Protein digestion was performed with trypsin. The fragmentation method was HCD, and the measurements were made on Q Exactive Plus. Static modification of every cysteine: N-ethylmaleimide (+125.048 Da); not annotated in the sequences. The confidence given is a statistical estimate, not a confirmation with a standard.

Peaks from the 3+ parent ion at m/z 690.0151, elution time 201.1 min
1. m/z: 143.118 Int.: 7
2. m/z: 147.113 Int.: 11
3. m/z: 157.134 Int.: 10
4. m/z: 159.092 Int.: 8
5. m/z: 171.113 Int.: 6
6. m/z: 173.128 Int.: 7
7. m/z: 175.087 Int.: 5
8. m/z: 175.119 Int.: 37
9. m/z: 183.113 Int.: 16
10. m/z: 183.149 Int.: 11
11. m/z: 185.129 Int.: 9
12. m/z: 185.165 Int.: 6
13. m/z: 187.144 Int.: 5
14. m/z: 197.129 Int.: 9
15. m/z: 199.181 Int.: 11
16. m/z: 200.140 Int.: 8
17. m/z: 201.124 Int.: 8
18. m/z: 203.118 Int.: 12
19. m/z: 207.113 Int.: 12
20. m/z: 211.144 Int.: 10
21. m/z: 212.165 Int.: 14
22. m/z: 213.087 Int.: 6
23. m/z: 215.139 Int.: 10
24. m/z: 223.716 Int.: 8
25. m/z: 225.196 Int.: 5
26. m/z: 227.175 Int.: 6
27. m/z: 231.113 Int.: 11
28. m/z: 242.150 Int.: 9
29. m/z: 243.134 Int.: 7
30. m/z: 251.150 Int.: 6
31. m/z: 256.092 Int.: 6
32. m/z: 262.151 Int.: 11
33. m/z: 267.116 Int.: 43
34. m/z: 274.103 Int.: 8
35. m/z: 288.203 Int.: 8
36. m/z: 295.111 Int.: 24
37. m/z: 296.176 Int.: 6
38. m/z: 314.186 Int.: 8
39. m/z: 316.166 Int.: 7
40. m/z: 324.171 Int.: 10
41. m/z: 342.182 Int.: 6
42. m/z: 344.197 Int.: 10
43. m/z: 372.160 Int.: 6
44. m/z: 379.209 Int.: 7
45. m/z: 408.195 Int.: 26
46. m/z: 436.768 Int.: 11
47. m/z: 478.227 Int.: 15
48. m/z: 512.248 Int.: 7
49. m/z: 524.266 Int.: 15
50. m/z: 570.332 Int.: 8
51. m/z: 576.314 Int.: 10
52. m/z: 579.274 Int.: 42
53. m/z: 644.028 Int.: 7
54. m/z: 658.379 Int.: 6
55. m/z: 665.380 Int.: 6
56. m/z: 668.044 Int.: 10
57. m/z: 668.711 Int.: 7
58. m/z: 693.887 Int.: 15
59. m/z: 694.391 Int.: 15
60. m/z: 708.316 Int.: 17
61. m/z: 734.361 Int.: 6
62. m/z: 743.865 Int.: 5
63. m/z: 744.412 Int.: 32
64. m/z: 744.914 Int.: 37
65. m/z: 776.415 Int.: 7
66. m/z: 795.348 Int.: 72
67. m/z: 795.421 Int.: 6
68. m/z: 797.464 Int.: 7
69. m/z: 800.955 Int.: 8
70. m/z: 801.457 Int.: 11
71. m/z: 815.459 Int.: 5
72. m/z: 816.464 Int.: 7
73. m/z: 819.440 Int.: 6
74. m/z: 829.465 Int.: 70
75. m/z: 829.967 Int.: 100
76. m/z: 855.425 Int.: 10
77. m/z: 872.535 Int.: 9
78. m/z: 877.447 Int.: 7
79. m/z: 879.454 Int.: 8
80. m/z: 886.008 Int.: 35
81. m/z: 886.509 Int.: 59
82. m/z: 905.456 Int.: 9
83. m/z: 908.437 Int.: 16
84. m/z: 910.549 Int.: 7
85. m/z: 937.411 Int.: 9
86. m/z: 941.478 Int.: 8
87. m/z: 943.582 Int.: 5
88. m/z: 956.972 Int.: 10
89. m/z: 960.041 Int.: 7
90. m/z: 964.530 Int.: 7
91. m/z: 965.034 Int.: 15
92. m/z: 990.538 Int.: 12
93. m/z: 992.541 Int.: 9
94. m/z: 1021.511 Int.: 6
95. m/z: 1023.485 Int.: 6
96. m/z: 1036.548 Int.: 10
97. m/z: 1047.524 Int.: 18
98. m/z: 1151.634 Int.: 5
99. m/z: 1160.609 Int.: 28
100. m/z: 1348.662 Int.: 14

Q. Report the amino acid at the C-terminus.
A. Arginine, i.e. R.

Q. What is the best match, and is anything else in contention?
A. (+42.01)-LWQLHPTELLSETSESR
Probability correct: 85%
Lower-ranked matches: another sequence or form [15%]

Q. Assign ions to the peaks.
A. 795.348 is y7; 579.274 is y5; 175.119 is y1; 1160.609 is b9; 1047.524 is b8; 708.316 is y6; 908.437 is y8; 478.227 is y4; 524.266 is b8++; 1348.662 is y12; 262.151 is y2; 855.425 is y15-NH3++; 956.972 is y16++; 324.171 is b2-H2O; 159.092 is immonium W; 314.186 is a2; 379.209 is int(QLH); 342.182 is b2; 1021.511 is y9; 734.361 is y13-H2O++

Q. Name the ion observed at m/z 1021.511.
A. Ion: y9. m/z: 1021.511. Corresponds to the last 9 residues (LLSETSESR), charge 1+.

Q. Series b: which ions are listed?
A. b2, b8 and b9.

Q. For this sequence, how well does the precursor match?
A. m/z calculated: 690.0164. Resulting error: -1.8 ppm.